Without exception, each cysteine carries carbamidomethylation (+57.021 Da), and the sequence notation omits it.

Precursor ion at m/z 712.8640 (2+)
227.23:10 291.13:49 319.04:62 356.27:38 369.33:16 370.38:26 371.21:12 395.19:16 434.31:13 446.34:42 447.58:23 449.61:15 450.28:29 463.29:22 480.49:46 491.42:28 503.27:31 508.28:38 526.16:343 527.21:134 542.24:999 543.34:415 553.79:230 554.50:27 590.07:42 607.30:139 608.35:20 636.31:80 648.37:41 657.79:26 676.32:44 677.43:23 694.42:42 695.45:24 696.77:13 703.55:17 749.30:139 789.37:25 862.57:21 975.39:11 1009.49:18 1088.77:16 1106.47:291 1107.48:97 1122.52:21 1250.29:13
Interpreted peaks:
450.28: y3 +FQR
636.31: y5 +DA
749.30: y6 +L
862.57: y7 +I
1106.47: y9 +PF
553.79: y9^2
319.04: b2 +(+26.02)-EY
676.32: b5 +PFI
789.37: b6 +L
1122.52: b9 +DAF
503.27: y4-H2O
291.13: a2
648.37: a5
677.43: b5 M+1
1107.48: y9 M+1
Candidate: (+26.02)-EYPFILDAFQR [leaning, 75%]
Precursor neutral mass: 1423.713 Da

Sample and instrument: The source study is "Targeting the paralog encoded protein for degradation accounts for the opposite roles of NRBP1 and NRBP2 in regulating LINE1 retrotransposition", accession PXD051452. The sample was prepared from Homo sapiens. The study asks how the paralogous pseudokinases NRBP1 and NRBP2 regulate LINE1 retrotransposition. Endogenous NRBP1/2 was immunoprecipitated from MCF-7 cells with an antibody recognising both proteins and compared with a normal rabbit IgG control, in three replicates, to define the interactome. Experimental condition: strain: MCF-7; material: cells; extract: immunoprecipitate, in-gel trypsin digest. Proteolysis: trypsin. Fragments were measured at unit resolution, so match them within 0.5 m/z.